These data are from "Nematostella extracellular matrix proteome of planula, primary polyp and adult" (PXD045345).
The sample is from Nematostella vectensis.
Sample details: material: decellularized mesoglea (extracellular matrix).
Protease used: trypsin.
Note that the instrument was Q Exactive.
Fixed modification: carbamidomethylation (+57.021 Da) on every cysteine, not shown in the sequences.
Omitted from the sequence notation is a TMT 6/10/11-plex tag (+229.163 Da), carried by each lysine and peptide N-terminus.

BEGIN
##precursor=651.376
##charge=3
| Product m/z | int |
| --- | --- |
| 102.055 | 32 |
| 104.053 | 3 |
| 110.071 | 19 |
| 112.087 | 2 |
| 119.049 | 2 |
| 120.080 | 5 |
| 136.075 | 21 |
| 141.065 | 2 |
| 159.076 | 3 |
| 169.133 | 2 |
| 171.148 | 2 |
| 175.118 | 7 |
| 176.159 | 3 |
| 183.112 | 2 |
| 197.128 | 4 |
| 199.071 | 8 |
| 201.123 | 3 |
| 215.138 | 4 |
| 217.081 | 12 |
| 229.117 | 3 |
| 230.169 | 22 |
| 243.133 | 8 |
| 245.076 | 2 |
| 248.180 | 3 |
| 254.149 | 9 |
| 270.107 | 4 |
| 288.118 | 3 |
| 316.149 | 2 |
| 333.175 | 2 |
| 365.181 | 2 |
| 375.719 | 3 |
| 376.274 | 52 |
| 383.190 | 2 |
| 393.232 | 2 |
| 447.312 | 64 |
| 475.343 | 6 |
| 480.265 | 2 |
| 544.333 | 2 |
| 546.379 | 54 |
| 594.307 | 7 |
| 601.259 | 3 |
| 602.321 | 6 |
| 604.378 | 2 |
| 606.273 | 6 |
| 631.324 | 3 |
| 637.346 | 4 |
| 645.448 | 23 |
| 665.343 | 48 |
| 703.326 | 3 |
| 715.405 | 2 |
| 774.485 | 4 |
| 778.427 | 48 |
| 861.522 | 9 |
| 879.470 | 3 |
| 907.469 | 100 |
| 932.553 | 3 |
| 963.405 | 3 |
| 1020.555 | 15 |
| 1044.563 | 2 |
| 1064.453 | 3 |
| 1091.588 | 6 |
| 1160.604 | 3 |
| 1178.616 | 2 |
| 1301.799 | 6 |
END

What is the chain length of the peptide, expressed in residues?
Peptide length = 15 residues.

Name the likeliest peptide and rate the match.
YSGGAIELASEVVAK [very strong]

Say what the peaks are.
907.469 b7 | 447.312 y2 | 546.379 y3 | 376.274 y1 | 665.343 b5 | 778.427 b6 | 102.055 immonium E | 645.448 y4 | 230.169 whole tag | 136.075 immonium Y | 1020.555 b8 | 217.081 int. SE | 861.522 y6 | 243.133 int. IE | 199.071 int. SE-18 | 594.307 b4 | 1091.588 b9 | 774.485 y5 | 637.346 a5 | 215.138 int. IE-28 | 270.107 int. ASE-18 | 932.553 y7 | 201.123 int. EV-28 | 1160.604 b10-18 | 288.118 int. ASE | 229.117 int. EV | 879.470 a7 | 159.076 int. AS | 316.149 int. SEV | 393.232 b1 | 480.265 b2 | 141.065 int. AS-18 | 1178.616 b10

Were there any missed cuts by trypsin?
None were missed.